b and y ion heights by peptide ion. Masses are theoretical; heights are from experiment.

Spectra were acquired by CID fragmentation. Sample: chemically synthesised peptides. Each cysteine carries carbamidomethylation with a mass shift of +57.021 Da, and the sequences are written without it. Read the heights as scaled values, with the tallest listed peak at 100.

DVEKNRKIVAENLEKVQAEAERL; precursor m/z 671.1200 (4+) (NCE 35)
209.126 1 y(3)^2
215.103 2 b(2)
248.133 1 b(6)^3
288.203 3 y(2)
290.831 1 b(7)^3
293.645 1 b(5)^2
309.166 1 y(5)^2
328.526 1 b(8)^3
344.145 1 b(3)
361.549 1 b(9)^3
371.696 1 b(6)^2
385.228 1 b(10)^3
391.547 1 y(10)^3
417.246 4 y(3)
428.242 1 b(11)^3
429.242 1 y(11)^3
435.743 6 b(7)^2
458.248 2 y(8)^2
466.256 1 b(12)^3
467.256 1 y(12)^3
472.240 1 b(4)
488.283 12 y(4)
492.285 12 b(8)^2
510.270 1 y(13)^3
522.296 6 y(9)^2
541.819 12 b(9)^2
546.965 1 b(14)^3
577.338 16 b(10)^2
586.817 6 y(10)^2
589.664 1 b(15)^3
604.667 2 y(16)^3
617.325 48 y(5)
641.859 8 b(11)^2
643.359 100 y(11)^2
647.365 2 y(17)^3
688.362 36 y(6)
698.881 11 b(12)^2
699.399 11 y(18)^3
700.381 13 y(12)^2
732.066 6 b(19)^3
737.413 10 y(19)^3
742.384 4 b(6)
755.423 20 b(13)^2
755.745 20 b(20)^3
764.902 15 y(13)^2
780.112 17 y(20)^3
798.759 6 b(21)^3
800.420 31 y(14)^2
816.421 32 y(7)
819.944 45 b(14)^2
849.955 28 y(15)^2
850.793 7 b(22)^3
856.149 2 y(22)^3
870.479 3 b(7)
883.992 27 b(15)^2
906.497 10 y(16)^2
915.489 16 y(8)
933.526 7 b(16)^2
970.544 2 y(17)^2
983.563 3 b(8)
997.555 1 b(17)^2
1033.074 1 b(18)^2
1043.584 4 y(9)
1048.595 1 y(18)^2
1082.632 2 b(9)
1097.595 1 b(19)^2
1105.616 1 y(19)^2
1133.114 1 b(20)^2
1153.669 1 b(10)
1169.664 1 y(20)^2
1172.627 2 y(10)
1197.635 1 b(21)^2
1282.711 1 b(11)
1283.719 1 y(22)^2
1285.711 1 y(11)
1396.754 1 b(12)
1399.754 1 y(12)
1509.838 1 b(13)
1528.797 1 y(13)
1599.834 1 y(14)
1638.881 1 b(14)

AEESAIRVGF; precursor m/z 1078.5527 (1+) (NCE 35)
322.176 1 y(3)
330.130 2 b(3)
417.162 1 b(4)
478.277 4 y(4)
488.199 7 b(5)
591.361 4 y(5)
601.283 6 b(6)
662.398 6 y(6)
749.430 96 y(7)
757.384 34 b(7)
856.452 6 b(8)
878.473 100 y(8)
913.474 11 b(9)
1007.516 1 y(9)

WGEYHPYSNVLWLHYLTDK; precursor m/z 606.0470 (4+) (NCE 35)
182.097 1 y(3)^2
244.108 2 b(2)
259.469 1 y(6)^3
262.140 2 y(2)
297.164 1 y(7)^3
320.171 1 y(5)^2
337.140 1 b(5)^2
359.191 1 y(8)^3
363.187 2 y(3)
373.151 3 b(3)
385.666 1 b(6)^2
388.701 12 y(6)^2
396.885 2 y(9)^3
429.908 3 y(10)^3
445.243 13 y(7)^2
467.198 2 b(7)^2
476.271 5 y(4)
496.933 1 y(12)^3
536.214 3 b(4)
538.282 17 y(8)^2
551.287 3 y(13)^3
583.638 4 y(14)^3
594.824 100 y(9)^2
594.951 100 b(14)^3
617.270 4 b(10)^2
629.325 11 y(15)^3
639.335 12 y(5)
649.306 3 b(15)^3
673.273 13 b(5)
683.679 34 y(16)^3
701.380 12 y(11)^2
726.693 31 y(17)^3
744.896 14 y(12)^2
759.025 20 b(18)^3
766.852 2 b(12)^2
770.326 2 b(6)
776.394 20 y(6)
823.394 2 b(13)^2
826.428 8 y(13)^2
874.954 41 y(14)^2
889.478 7 y(7)
891.923 1 b(14)^2
933.389 1 b(7)
943.483 1 y(15)^2
973.455 2 b(15)^2
1025.015 1 y(16)^2
1029.997 1 b(16)^2
1075.557 7 y(8)
1080.521 1 b(17)^2
1089.536 1 y(17)^2
1134.464 1 b(9)
1188.641 1 y(9)
1233.532 1 b(10)
1287.710 1 y(10)
1346.616 1 b(11)
1401.753 1 y(11)